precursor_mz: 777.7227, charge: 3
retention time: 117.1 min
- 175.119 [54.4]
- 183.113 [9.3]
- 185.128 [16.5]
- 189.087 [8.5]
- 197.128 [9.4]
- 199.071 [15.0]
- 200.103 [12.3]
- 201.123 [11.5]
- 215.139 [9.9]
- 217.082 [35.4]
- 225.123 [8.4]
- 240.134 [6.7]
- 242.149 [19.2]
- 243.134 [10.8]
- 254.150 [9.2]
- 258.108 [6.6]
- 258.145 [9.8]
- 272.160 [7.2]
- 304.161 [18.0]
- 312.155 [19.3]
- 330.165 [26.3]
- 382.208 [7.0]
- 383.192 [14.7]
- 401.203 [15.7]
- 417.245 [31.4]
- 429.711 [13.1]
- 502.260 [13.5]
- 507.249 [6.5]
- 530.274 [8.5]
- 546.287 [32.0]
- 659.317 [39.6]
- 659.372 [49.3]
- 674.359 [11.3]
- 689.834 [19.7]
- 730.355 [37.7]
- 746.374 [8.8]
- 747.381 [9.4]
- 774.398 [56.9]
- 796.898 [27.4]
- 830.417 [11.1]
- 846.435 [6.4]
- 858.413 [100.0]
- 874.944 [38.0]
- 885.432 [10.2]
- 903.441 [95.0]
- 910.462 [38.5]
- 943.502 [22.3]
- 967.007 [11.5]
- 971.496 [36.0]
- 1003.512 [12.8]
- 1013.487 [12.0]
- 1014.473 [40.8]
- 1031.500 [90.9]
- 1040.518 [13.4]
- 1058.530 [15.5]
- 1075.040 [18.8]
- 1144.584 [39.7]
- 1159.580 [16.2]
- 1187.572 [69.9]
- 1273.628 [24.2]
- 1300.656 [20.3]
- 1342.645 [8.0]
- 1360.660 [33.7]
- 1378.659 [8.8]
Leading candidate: IREMEAQLSELQEDLELER - 99%
Modifications: none | Theoretical neutral mass: 2330.1424 Da | Mass error: +1.7 ppm | From protein: Myosin-9 (LOC127357124, A0A8C4IEE6) | Protein's organism: Dicentrarchus labrax | Order taken from the database: I1-M4
Assigned peaks: 175.119 is y1+, 304.161 is y2+, 417.245 is y3+, 546.287 is y4+, 659.372 is y5+, 774.398 is y6+, 903.441 is y7+, 1031.500 is y8+, 1144.584 is y9+, 1273.628 is y10+, 1360.660 is y11+, 530.274 is b4+, 659.317 is b5+, 330.165 is b5++, 730.355 is b6+, 858.413 is b7+, 429.711 is b7++, 971.496 is b8+, 1058.530 is b9+, 1187.572 is b10+, 1300.656 is b11+, 885.432 is y7-H2O+, 1013.487 is y8-H2O+, 1014.473 is y8-NH3+, 507.249 is y8-H2O++, 1342.645 is y11-H2O+, 382.208 is b3-NH3+, 1040.518 is b9-H2O+, 830.417 is a7+, 943.502 is a8+, 1159.580 is a10+, 183.113 is internal LS-H2O, 189.087 is internal SE-CO, 199.071 is internal SE-H2O, 200.103 is internal AQ, 201.123 is internal LS, 215.139 is internal EL-CO, 217.082 is internal SE, 225.123 is internal EL-H2O, 242.149 is internal QL, 243.134 is internal EL, 258.108 is internal QE

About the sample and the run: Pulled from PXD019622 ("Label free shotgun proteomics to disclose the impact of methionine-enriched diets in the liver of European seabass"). The sample was sourced from Dicentrarchus labrax. Proteins were cut into peptides with trypsin. Spectra from Q Exactive.